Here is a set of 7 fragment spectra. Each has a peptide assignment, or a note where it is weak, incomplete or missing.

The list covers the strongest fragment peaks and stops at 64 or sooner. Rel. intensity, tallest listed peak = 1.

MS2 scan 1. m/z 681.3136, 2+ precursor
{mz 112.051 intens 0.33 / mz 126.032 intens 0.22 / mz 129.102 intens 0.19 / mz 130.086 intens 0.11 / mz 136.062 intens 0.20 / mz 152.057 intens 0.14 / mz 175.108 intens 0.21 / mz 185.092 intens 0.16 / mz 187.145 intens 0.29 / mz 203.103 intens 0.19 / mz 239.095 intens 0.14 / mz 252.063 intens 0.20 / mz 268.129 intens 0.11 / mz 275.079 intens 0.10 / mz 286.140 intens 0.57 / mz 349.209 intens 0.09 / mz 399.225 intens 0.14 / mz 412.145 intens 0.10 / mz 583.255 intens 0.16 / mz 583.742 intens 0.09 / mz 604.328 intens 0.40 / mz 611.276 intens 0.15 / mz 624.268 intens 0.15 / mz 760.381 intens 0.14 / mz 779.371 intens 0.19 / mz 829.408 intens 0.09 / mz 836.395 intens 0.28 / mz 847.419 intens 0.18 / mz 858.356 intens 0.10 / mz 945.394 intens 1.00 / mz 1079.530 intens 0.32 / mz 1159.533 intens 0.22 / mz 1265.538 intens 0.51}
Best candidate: TTTLSSS[Phospho]PGTTTK
Assignment confidence: 0.75
Alternative assignments: TTTLSS[Phospho]SPGTTTK (0.15)
Same sequence; the site is what is uncertain.
Species: Exaiptasia diaphana | Observed mass: 1360.613 Da
Labelled peaks (first sequence): y9 945.394; b3-H2O 286.140; y6 604.328; y11 1159.533; a2 175.108; b2 203.103; y1-H2O 129.102; y9-H3PO4 847.419; b2-H2O 185.092; y8-H3PO4 760.381; b4-H2O 399.225; y1-NH3 130.086; y8 858.356; y3 349.209

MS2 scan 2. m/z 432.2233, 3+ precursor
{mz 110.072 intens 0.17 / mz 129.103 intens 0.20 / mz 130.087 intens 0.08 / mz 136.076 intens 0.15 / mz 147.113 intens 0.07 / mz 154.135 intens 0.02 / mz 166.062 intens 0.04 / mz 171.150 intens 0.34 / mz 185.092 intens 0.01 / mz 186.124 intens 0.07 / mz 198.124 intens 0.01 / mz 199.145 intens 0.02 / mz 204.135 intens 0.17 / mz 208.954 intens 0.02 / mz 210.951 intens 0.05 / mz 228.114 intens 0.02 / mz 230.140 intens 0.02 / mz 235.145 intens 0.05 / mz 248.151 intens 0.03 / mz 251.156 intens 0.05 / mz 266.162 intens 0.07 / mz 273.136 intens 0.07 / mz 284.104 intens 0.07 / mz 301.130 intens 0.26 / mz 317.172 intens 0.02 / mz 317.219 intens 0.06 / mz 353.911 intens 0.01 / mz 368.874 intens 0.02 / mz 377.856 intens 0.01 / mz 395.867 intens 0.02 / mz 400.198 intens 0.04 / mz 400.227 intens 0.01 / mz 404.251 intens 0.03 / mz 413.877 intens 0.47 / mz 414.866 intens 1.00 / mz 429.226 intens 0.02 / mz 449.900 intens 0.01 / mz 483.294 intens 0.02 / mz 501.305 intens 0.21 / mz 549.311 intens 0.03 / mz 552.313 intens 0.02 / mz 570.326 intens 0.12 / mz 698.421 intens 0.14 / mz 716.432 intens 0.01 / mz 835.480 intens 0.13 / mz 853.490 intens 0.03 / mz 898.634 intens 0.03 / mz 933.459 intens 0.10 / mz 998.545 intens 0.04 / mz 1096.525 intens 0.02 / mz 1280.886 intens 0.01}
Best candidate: VVYHKS[Phospho]PSLGK
Assignment confidence: 0.99
Modifications: phosphorylation on S6 | Elemental formula: C56H92N15O18P | Calculated mass: 1293.6482 Da | Share of listed intensity explained: 57% | Observed mass: 1293.648 Da
Labelled peaks: a2 171.150; internal YH 301.130; y5 501.305; y1-H2O 129.103; Imm-H 110.072; y2 204.135; Imm-Y 136.076; y7-H3PO4 698.421; y8-H3PO4 835.480; y6-H3PO4 570.326; y8 933.459; y1-NH3 130.087; y1 147.113; y2-H2O 186.124; internal YH-CO 273.136; internal HK 266.162; y3 317.219; y5(2+) 251.156; y9-H3PO4 998.545; internal VYH 400.198; y4 404.251; y10-H3PO4(2+) 549.311; y9 1096.525; y5-H2O 483.294; b2 199.145; internal YHK 429.226; internal PS 185.092

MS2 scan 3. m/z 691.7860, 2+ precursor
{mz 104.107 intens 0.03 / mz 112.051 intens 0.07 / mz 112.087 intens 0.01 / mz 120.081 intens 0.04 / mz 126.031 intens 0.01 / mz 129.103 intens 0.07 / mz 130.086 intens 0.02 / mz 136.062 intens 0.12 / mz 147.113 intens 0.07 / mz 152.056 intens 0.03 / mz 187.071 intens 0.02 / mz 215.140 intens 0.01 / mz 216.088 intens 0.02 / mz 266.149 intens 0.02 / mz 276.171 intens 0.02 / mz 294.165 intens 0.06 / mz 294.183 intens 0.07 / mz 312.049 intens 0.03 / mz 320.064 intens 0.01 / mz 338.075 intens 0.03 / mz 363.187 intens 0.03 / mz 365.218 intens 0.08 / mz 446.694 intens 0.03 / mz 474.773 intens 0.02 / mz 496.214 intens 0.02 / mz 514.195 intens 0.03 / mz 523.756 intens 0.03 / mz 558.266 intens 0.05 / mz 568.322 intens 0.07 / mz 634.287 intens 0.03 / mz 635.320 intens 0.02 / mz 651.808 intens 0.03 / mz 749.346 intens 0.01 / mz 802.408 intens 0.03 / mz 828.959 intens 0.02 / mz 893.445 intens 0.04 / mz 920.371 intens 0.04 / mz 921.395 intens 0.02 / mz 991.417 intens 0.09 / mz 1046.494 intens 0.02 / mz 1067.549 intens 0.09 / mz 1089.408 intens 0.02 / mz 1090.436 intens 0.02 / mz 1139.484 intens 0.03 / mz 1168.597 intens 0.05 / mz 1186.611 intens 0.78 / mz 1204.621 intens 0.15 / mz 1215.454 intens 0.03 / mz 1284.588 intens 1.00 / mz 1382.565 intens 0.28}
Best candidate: RHS[Phospho]SGS[Phospho]FVAFK
Assignment confidence: 0.45
Alternative assignments: RHS[Phospho]S[Phospho]GSFVAFK (0.30); RHSS[Phospho]GS[Phospho]FVAFK (0.15)
Same sequence; the site is what is uncertain.
Species: Exaiptasia diaphana | Observed mass: 1381.557 Da
Labelled peaks (first sequence): parent 1382.565; b9-H3PO4 991.417; y3 365.218; y1-H2O 129.103; y2 294.183; y1 147.113; b2 294.165; Imm-F 120.081; b8-H3PO4 920.371; b3-H3PO4 363.187; b9-H3PO4(2+) 496.214; y1-NH3 130.086; b9 1089.408; y2-H2O 276.171; Imm-R-NH3 112.087

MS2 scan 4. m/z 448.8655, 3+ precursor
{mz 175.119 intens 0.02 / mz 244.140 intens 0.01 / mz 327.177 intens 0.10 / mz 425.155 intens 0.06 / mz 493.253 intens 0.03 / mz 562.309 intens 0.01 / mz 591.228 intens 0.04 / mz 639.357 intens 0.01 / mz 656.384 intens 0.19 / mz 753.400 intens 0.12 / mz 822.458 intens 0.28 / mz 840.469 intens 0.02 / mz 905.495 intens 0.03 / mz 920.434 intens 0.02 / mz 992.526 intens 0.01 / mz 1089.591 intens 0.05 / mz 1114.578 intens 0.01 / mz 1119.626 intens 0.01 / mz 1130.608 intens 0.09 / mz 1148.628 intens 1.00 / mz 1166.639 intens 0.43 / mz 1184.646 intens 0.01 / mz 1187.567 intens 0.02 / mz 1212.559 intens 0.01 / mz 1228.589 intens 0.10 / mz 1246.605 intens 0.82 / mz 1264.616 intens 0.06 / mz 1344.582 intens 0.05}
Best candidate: SRT[Phospho]PS[Phospho]PVRER
Assignment confidence: 0.80
Alternative assignments: S[Phospho]RTPS[Phospho]PVRER (0.10)
Same sequence; the site is what is uncertain.
Species: Exaiptasia diaphana | Observed mass: 1343.575 Da
Labelled peaks (first sequence): y7-H3PO4 822.458; y5 656.384; b3-H3PO4 327.177; b3 425.155; parent 1344.582; b5-H3PO4 591.228; y1 175.119; y7 920.434; b2 244.140; y5-NH3 639.357

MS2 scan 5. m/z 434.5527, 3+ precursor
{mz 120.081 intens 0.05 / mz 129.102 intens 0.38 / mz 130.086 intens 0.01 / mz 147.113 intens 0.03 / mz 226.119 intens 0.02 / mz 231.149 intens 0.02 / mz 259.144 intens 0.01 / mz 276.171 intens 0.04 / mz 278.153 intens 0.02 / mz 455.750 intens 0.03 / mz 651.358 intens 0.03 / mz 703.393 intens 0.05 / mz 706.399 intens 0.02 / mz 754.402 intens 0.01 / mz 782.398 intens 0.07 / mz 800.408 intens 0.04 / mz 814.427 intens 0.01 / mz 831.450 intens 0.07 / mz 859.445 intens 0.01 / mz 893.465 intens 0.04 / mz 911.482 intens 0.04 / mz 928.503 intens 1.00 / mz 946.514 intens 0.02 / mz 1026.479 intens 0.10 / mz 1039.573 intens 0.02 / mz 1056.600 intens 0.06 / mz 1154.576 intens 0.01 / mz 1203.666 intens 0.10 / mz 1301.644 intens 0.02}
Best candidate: FKPQS[Phospho]RLSMK
Assignment confidence: 0.60
Alternative assignments: FKPQSRLS[Phospho]MK (0.35)
Same sequence; the site is what is uncertain.
Species: Exaiptasia diaphana | Observed mass: 1300.636 Da
Labelled peaks (first sequence): y8-H3PO4 928.503; y1-H2O 129.102; y8 1026.479; y7-H3PO4 831.450; y9-H3PO4 1056.600; Imm-F 120.081; y6-H3PO4 703.393; b2 276.171; y1 147.113; internal PQ 226.119; parent 1301.644; y2 278.153; b2-NH3 259.144; y1-NH3 130.086; y9 1154.576

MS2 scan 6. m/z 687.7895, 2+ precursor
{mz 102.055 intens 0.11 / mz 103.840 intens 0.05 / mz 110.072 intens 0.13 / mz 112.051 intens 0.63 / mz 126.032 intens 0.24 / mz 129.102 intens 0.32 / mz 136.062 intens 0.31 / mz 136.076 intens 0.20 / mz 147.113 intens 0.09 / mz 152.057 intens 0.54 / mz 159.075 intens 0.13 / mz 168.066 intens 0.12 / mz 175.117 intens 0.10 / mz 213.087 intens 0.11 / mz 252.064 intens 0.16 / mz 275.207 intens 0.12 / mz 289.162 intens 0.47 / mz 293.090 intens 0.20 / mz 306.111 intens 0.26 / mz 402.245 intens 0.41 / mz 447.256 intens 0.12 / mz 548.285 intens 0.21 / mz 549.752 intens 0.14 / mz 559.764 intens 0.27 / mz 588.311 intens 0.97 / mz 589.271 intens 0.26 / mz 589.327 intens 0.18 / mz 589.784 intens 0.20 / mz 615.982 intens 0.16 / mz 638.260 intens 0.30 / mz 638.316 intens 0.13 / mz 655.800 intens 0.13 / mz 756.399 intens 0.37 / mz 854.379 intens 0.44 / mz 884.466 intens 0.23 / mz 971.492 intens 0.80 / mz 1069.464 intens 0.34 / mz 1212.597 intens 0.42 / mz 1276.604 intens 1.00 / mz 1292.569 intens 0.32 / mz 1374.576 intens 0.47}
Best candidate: TGM[Oxidation]SQS[Phospho]VGELGGR
Assignment confidence: 0.99
Modifications: oxidation on M3 and phosphorylation on S6 | Elemental formula: C50H88N17O24PS | Calculated mass: 1373.5646 Da | Share of listed intensity explained: 44% | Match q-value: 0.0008 | Observed mass: 1373.564 Da
Labelled peaks: y6 588.311; y10-H3PO4 971.492; y3 289.162; parent 1374.576; y8 854.379; y4 402.245; y8-H3PO4 756.399; y10 1069.464; y11-H3PO4(2+) 559.764; b3 306.111; y9-H3PO4 884.466; b2 159.075; Imm-E 102.055; y1 175.117

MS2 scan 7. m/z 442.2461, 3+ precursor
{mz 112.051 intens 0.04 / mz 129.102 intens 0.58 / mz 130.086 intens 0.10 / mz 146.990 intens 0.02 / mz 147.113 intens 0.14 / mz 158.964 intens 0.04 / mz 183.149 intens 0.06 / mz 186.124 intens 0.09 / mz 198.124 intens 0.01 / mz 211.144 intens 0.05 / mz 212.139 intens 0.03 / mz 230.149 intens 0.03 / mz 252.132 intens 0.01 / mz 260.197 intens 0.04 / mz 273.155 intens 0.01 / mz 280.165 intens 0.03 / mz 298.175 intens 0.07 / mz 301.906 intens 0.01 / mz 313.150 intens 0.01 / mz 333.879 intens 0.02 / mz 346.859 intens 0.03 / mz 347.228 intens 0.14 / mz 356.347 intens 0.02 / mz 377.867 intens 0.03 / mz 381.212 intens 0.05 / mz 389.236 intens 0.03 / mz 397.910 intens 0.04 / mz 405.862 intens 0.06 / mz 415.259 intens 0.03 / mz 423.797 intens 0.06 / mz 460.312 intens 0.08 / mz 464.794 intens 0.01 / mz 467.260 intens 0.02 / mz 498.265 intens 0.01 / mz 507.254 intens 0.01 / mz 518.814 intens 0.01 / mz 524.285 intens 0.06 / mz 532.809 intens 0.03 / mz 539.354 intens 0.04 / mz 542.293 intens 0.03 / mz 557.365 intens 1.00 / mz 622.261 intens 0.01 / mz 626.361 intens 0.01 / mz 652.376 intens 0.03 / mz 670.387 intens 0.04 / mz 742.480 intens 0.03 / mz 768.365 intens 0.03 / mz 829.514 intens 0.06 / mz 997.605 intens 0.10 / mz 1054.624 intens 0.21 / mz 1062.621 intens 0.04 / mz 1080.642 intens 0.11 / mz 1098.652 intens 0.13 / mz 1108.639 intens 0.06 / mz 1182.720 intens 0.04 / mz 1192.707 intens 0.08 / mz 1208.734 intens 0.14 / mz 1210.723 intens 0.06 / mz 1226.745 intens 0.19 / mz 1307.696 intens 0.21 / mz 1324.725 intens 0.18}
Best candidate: KTS[Phospho]VSGKPLSLK
Assignment confidence: 0.99
Modifications: phosphorylation on S3 | Elemental formula: C55H102N15O20P | Calculated mass: 1323.7163 Da | Share of listed intensity explained: 65% | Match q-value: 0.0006 | Observed mass: 1323.716 Da
Labelled peaks: y5 557.365; y1-H2O 129.102; parent 1324.725; y1 147.113; y3 347.228; y11-H3PO4 1098.652; b11-H3PO4 1080.642; y1-NH3 130.086; y10-H3PO4 997.605; internal GK 186.124; y4 460.312; internal PLS 298.175; y8 829.514; internal PL-CO 183.149; internal PL 211.144; y2 260.197; b7-H3PO4 670.387; y5-H2O 539.354; y8(2+) 415.259; internal PLS-H2O 280.165; y7 742.480; b2-H2O 212.139; b6-H3PO4 542.293; b7 768.365; b2 230.149; y9(2+) 464.794; internal SGK 273.155; b6-H2O 622.261

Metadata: Sample organism: Exaiptasia diaphana. Urea lysis, FASP trypsin/Lys-C digestion, high pH reversed-phase fractionation, TiO2 phosphopeptide enrichment, nanoLC on C18 with Q Exactive HF (DDA) or Orbitrap Fusion Lumos (DIA). The digesting enzyme was trypsin. Fragment m/z values are singly charged equivalents where a charge could be assigned, and as recorded otherwise.